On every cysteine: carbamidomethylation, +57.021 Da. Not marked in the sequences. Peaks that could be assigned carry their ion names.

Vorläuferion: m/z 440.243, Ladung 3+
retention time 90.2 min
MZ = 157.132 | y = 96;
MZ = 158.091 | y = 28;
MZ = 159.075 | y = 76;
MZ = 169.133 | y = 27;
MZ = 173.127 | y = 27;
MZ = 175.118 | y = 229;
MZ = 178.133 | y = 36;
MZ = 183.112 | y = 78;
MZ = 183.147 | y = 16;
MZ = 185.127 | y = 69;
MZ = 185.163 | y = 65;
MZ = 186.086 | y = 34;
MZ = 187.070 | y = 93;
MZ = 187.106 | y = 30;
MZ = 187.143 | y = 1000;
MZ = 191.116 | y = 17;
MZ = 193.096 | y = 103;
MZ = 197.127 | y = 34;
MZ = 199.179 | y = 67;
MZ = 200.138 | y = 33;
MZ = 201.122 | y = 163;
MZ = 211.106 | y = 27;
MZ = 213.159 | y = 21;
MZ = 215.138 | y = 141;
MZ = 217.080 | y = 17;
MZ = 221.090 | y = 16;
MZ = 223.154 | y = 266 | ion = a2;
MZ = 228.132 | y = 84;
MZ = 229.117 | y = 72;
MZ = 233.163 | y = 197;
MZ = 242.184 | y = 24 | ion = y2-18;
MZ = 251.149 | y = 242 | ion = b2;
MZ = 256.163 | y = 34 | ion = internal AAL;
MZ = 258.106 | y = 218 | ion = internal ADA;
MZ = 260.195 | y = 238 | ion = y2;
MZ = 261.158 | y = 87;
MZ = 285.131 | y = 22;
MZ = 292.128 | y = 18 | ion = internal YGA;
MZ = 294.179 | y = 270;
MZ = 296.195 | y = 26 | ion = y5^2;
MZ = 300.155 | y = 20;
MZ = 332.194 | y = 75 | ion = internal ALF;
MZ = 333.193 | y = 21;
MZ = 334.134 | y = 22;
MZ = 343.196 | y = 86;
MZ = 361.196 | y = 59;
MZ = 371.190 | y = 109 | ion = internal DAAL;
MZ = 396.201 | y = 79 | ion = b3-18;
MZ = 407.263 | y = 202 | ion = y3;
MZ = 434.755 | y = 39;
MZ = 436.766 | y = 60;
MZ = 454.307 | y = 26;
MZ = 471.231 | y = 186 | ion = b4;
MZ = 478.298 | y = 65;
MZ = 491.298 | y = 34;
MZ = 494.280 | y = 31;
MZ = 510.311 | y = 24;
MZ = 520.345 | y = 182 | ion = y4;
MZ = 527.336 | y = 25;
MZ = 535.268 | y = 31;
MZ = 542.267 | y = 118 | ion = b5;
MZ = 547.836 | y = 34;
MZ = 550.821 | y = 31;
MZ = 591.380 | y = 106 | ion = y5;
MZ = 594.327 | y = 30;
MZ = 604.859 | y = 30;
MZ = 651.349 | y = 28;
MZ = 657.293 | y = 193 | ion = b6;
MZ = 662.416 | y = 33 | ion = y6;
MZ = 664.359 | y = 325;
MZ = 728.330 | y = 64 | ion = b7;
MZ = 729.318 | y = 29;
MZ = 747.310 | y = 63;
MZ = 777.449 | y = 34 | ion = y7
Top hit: HIYGADAALFLK, 99%
Chemical formula: C63H95N15O16; Theoretical neutral mass: 1317.7081 Da; Backbone bonds with an ion: 8 of 11; Observed mass: 1317.707 Da; Order not fixed by the main ion series: H1-I2, Y3-G4, L11-K12

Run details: Enzyme: trypsin. Source instrument: Q Exactive.